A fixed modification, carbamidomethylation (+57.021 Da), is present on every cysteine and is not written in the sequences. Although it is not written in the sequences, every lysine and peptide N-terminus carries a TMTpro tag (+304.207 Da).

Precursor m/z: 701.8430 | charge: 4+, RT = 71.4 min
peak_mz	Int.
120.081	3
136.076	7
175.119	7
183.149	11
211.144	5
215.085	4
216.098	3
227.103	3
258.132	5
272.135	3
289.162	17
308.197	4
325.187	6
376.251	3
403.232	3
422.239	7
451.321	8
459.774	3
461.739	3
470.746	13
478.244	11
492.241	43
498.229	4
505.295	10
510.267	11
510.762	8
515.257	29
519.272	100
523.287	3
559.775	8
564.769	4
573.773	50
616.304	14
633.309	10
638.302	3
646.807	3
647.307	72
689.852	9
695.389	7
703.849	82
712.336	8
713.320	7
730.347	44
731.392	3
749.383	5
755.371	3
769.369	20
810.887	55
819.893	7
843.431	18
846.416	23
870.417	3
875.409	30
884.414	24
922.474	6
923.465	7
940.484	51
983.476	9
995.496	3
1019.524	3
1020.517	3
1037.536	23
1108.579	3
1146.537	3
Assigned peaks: 120.081 (immonium F); 136.076 (immonium Y); 175.119 (y1); 183.149 (int(PL-CO)); 211.144 (int(PL)); 216.098 (int(NT)); 227.103 (int(EP)); 258.132 (y4(2+)); 272.135 (y2-NH3); 289.162 (y2); 308.197 (int(PPL)); 325.187 (int(PLN)); 376.251 (b1); 422.239 (int(PPLN)); 461.739 (y8-H2O(2+)); 470.746 (y8(2+)); 492.241 (b6(2+)); 498.229 (y4-NH3); 505.295 (b2); 510.267 (y9-H2O(2+)); 510.762 (y9-NH3(2+)); 515.257 (y4); 519.272 (y9(2+)); 523.287 (int(PPLNT)); 564.769 (b7-H2O(2+)); 573.773 (b7(2+)); 616.304 (y5); 638.302 (b8-H2O(2+)); 647.307 (b8(2+)); 703.849 (b9(2+)); 712.336 (y6-H2O); 713.320 (y6-NH3); 730.347 (y6); 731.392 (b4); 769.369 (b10(2+)); 810.887 (b11-H2O(2+)); 819.893 (b11(2+)); 843.431 (y7); 846.416 (b5); 875.409 (b12-H2O(2+)); 884.414 (b12(2+)); 922.474 (y8-H2O); 923.465 (y8-NH3); 940.484 (y8); 983.476 (b6); 1019.524 (y9-H2O); 1020.517 (y9-NH3); 1037.536 (y9); 1146.537 (b7)
Putative peptide: AEPEDHYFLMTEPPLNTPENR 0.99
Mods: only the fixed ones | Chemical formula: C118[13C]7H187N29[15N]2O40S | Calculated mass: 2803.3448 Da | Error: -0.7 ppm | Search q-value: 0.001 | Source protein: Actin-related protein 3B (Actr3b, Q641P0) | Neutral mass: 2803.343 Da | Order taken from the database: P3-E4, P18-E19

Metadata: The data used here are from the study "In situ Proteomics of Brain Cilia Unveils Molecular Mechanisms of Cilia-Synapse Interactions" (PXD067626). The sample originates from Mus musculus. Sample details: extract: streptavidin-enriched biotinylated proteins; fraction: fraction 3. Digestion was done with trypsin. Precursors were fragmented using HCD.